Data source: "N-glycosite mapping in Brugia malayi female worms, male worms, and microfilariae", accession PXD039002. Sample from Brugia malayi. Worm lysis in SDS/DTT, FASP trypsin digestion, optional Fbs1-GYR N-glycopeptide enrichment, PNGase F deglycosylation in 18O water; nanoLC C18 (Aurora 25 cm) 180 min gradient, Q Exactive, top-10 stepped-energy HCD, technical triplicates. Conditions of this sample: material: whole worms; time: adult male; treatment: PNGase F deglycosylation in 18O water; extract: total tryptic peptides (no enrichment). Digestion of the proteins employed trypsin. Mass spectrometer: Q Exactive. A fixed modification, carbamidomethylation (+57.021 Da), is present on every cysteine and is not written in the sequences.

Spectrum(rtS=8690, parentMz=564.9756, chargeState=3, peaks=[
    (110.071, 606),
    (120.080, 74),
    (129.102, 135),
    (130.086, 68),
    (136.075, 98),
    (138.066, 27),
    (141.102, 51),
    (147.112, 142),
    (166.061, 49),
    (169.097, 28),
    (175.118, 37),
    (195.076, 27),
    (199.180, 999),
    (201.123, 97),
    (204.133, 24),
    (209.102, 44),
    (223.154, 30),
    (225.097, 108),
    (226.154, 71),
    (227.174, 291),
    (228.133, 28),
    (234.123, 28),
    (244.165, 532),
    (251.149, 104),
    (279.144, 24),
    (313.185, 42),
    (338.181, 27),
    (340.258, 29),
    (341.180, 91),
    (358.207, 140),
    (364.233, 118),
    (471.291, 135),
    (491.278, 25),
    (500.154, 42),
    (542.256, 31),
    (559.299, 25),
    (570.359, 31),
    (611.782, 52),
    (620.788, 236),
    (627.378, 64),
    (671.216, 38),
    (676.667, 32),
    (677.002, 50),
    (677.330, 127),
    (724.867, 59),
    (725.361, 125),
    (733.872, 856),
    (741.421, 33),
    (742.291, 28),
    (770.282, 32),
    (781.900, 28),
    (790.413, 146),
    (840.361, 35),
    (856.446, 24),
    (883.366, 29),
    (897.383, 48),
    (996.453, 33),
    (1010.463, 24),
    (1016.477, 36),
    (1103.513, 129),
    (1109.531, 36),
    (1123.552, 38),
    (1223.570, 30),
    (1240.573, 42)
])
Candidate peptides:
1. LIIIHSCDNGVINPK, probability 99%
Mods: only the fixed ones
Formula: C74H125N21O22S
Calculated monoisotopic mass: 1691.9029 Da
Mass error: +1.2 ppm
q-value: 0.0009
From protein: Bm6282 (Bm6282, A0A7I4KKW7)
Residues: 84-98
Precursor neutral mass: 1691.905 Da
Specificity: one end was not made by the enzyme
Matched peaks: 110.071 Imm-H, 129.102 y1-H2O, 130.086 y1-NH3, 147.112 y1, 199.180 a2, 223.154 internal IH-CO, 225.097 internal HS, 226.154 y2-H2O, 227.174 b2, 228.133 internal IN, 244.165 y2, 251.149 internal IH, 338.181 internal IHS, 340.258 b3, 341.180 y3-NH3, 358.207 y3, 364.233 internal IIH, 471.291 y4, 500.154 internal HSCD, 559.299 parent-NH3+++, 570.359 y5, 611.782 y11-H2O++, 620.788 y11++, 627.378 y6, 677.330 y12++, 724.867 y13-H2O++, 725.361 y13-NH3++, 733.872 y13++, 741.421 y7, 781.900 y14-NH3++, 790.413 y14++, 856.446 y8, 1016.477 y9, 1103.513 y10, 1123.552 b10, 1240.573 y11